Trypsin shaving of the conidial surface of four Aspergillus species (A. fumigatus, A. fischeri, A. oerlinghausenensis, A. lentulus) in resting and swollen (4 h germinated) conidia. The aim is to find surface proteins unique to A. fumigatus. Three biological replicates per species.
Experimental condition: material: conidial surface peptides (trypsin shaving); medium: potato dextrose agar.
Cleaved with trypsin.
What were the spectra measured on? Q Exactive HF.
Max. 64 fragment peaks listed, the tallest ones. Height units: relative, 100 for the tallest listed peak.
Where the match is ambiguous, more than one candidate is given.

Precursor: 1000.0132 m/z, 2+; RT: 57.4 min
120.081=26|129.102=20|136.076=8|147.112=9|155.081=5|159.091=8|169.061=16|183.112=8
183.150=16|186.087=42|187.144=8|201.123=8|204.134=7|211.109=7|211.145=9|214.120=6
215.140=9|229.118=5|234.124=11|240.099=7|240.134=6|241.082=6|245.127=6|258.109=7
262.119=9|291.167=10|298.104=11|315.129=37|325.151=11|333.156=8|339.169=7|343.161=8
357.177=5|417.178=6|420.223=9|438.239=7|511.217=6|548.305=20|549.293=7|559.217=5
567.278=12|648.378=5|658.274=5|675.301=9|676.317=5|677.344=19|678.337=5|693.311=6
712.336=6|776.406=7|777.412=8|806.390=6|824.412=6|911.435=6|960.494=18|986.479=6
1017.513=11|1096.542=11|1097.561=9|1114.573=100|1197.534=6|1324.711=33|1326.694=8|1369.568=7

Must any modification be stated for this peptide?
None to report.

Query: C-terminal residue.
Lysine (K)

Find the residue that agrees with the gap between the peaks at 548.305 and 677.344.
The spacing of 129.039 matches glutamate (E), whose residue mass is 129.043.

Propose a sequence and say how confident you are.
{"GQEVNFPLPGPSVEGSLSGK": 0.99}

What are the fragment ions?
y1 147.112, y2 204.134, y3 291.167, y6 548.305, y7 677.344, y8 776.406, y10 960.494, y11 1017.513, y12 1114.573, y14 1324.711, b2 186.087, b3 315.129, b6 675.301, y1-H2O 129.102, y12-NH3 1097.561, b2-NH3 169.061, b3-NH3 298.104, b5-NH3 511.217, b6-NH3 658.274, internal PG 155.081, internal SL-H2O 183.112, internal PL-CO 183.150, internal SL 201.123, internal EV-H2O 211.109, internal PL 211.145, internal VN 214.120, internal EV 229.118, internal NF-CO 234.124, internal QE-H2O 240.099, internal FP 245.127, internal QE 258.109, internal NF 262.119, internal EVN-H2O 325.151, internal EVN 343.161, internal QEV 357.177, internal PGPSVE 567.278, Imm-F 120.081

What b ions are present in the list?
b2, b3 and b6.

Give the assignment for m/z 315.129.
The peak at m/z 315.129 belongs to b3, i.e. the first 3 residues (GQE), charge 1+.

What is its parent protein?
DNA-directed RNA polymerase II subunit RPB1 (ALT_0386, A0AAN4PEI0, Aspergillus lentulus), residues 201 to 220 (not unique: other genes encoding it, 4).

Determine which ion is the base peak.
Identity of m/z 1114.573: y12 - the last 12 residues (PGPSVEGSLSGK), charge 1+.